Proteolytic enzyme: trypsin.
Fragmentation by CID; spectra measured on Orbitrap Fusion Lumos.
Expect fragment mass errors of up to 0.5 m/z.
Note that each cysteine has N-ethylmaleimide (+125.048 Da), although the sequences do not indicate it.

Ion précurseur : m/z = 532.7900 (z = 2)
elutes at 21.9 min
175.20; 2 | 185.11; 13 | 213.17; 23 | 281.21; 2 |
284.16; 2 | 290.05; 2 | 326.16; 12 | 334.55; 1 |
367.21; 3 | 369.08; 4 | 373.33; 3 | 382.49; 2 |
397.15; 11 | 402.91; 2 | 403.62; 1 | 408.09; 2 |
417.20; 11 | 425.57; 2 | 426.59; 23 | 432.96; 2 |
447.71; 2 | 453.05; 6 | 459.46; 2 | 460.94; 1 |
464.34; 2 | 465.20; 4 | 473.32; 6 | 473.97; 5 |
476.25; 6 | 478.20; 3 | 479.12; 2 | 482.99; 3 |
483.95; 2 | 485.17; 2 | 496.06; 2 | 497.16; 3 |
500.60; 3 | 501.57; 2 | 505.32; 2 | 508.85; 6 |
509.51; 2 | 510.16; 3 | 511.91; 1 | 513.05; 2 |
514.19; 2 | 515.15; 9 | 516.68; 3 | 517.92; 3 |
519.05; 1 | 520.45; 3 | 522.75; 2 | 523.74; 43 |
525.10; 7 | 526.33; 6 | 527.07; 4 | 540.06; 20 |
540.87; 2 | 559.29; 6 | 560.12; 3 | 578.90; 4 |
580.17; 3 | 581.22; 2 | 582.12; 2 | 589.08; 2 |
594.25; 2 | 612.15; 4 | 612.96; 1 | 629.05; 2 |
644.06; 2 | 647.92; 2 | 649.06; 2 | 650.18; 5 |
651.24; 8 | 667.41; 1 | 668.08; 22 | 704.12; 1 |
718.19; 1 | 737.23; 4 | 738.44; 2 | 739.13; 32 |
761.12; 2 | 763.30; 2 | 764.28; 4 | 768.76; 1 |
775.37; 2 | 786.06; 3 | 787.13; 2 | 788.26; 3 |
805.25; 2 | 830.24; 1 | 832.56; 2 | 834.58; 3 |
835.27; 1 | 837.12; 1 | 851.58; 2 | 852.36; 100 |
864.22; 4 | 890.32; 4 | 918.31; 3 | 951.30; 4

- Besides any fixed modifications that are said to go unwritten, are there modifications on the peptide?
  The answer is no.

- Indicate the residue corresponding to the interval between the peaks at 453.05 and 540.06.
  The residue matching the gap of 87.01 is serine (S), residue mass 87.03.

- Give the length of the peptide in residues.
  Length: 9 residues.

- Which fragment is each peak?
  453.05 is y3, 540.06 is y4, 668.08 is y5, 739.13 is y6, 852.36 is y7, 426.59 is y7 2+, 951.30 is y8, 213.17 is b2, 326.16 is b3, 397.15 is b4, 525.10 is b5, 612.15 is b6, 890.32 is b8, 650.18 is y5-H2O, 651.24 is y5-NH3, 594.25 is b6-H2O, 185.11 is a2, 523.74 is parent-H2O 2+, 540.87 is y4 isotope, 612.96 is b6 isotope

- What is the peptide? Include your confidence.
  IVLAQSYDR [0.99]

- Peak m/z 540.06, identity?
  For m/z 540.06, the assignment is y4: the last 4 residues (SYDR), charge 1+.

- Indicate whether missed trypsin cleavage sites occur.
  None present.

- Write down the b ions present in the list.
  b2, b3, b4, b5, b6 and b8.